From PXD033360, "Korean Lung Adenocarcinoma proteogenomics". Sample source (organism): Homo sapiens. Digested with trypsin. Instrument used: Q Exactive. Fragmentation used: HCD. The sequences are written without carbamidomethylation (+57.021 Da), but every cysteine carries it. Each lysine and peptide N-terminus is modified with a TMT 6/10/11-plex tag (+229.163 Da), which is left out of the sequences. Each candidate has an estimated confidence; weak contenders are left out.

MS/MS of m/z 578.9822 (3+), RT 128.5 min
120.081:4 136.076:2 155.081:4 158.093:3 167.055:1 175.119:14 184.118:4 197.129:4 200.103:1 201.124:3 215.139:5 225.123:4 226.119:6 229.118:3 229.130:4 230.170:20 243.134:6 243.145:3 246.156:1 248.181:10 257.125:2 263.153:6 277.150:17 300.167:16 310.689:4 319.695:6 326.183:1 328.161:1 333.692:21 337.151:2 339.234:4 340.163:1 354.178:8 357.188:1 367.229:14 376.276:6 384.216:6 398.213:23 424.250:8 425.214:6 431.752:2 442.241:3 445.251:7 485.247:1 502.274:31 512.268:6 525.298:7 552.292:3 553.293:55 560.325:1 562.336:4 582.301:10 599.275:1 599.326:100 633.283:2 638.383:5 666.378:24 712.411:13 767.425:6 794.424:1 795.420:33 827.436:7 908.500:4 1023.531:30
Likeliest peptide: HGELELDIPGAQAR (prob. 99%)
PTMs: only the fixed ones | Elemental formula: C72[13C]4H124N21[15N]O24 | Theoretical neutral mass: 1733.9263 Da | Error: -0.9 ppm | Matched intensity: 88% | Bonds covered: 12 of 13 | Source protein: Chondroitin sulfate proteoglycan 4 (CSPG4, Q6UVK1) | Organism: Homo sapiens | Precursor neutral mass: 1733.925 Da
Explained peaks:
120.081 4 none
136.076 2 none
155.081 4 int(PG)
158.093 3 y1-NH3
167.055 1 none
175.119 14 y1
184.118 4 b1^2
197.129 4 none
200.103 1 int(AQ)
201.124 3 int(LD-CO)
215.139 5 int(EL-CO)
225.123 4 int(EL-H2O)
226.119 6 int(PGA)
229.118 3 int(LD)
229.130 4 y2-NH3
230.170 20 tag ion
243.134 6 int(EL)
243.145 3 none
246.156 1 y2
248.181 10 none
257.125 2 int(GAQ)
263.153 6 none
277.150 17 b3^2
300.167 16 y6^2
310.689 4 none
319.695 6 none
326.183 1 none
328.161 1 int(GAQA)
333.692 21 b4^2
337.151 2 none
339.234 4 a1
340.163 1 none
354.178 8 int(PGAQ)
357.188 1 y3-NH3
367.229 14 b1
376.276 6 none
384.216 6 none
398.213 23 b5^2
424.250 8 b2
425.214 6 int(PGAQA)
431.752 2 none
442.241 3 none
445.251 7 y4
485.247 1 y5-NH3
502.274 31 y5
512.268 6 b7^2
525.298 7 a3
552.292 3 none
553.293 55 b3
560.325 1 none
562.336 4 none
582.301 10 y6-NH3
599.275 1 none
599.326 100 y6
633.283 2 none
638.383 5 a4
666.378 24 b4
712.411 13 y7
767.425 6 a5
794.424 1 none
795.420 33 b5
827.436 7 y8
908.500 4 b6
1023.531 30 b7